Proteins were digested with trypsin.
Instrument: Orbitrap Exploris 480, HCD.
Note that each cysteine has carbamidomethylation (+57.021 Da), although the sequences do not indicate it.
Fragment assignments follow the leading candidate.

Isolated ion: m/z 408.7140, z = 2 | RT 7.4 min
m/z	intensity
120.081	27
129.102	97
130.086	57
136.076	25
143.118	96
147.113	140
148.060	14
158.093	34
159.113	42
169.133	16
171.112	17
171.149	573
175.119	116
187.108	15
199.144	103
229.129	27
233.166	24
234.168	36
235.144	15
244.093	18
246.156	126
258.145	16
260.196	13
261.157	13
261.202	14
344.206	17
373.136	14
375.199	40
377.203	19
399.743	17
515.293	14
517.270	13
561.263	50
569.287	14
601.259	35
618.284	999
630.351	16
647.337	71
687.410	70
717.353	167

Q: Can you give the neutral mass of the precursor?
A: Mass (neutral) 815.413 Da, computed as (m/z − 1.00728) × 2.

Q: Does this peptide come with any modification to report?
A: No, none.

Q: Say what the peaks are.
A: 158.093 -> y1-NH3, 171.149 -> a2, 175.119 -> y1, 199.144 -> b2, 229.129 -> y2-NH3, 244.093 -> internal GGE, 246.156 -> y2, 373.136 -> internal GGEE, 375.199 -> y3, 561.263 -> y5, 601.259 -> y6-NH3, 618.284 -> y6, 717.353 -> y7

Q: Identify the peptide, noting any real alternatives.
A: VVGGEEAR - 99%

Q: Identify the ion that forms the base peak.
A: m/z 618.284 is due to y6, that is, the last 6 residues (GGEEAR), charge 1+.

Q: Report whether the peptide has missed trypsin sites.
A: Count: 0.

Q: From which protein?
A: Chymotrypsin-like elastase family member 2A (CELA2A, P08217), residues 29 to 36.

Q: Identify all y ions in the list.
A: y1, y2, y3, y5, y6 and y7.